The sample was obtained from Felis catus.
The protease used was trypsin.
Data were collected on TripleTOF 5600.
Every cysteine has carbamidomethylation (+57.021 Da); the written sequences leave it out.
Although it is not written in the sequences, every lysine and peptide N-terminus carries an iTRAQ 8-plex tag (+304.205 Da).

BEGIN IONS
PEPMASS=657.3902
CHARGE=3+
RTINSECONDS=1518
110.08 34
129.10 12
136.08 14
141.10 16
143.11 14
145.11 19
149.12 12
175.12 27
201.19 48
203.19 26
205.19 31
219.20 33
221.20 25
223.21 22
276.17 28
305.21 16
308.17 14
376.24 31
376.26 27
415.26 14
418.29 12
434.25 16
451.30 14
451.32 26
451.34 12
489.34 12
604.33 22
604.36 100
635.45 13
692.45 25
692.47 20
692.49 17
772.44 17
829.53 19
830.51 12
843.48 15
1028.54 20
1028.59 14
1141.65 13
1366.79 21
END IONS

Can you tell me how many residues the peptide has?
Number of residues: 14.

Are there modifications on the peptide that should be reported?
No.

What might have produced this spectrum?
ALDPAAGQLHGLAK [98%]

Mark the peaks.
whole tag 305.21 | int(LHG) 308.17 | y5++ 415.26 | y1 451.32 | b3 604.36 | y3 635.45 | y4 692.47 | b5 772.44 | y5 829.53 | b6 843.48 | b8 1028.59 | b9 1141.65 | y11 1366.79

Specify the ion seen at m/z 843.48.
The signal at m/z 843.48 is annotated b6: the first 6 residues (ALDPAA), charge 1+.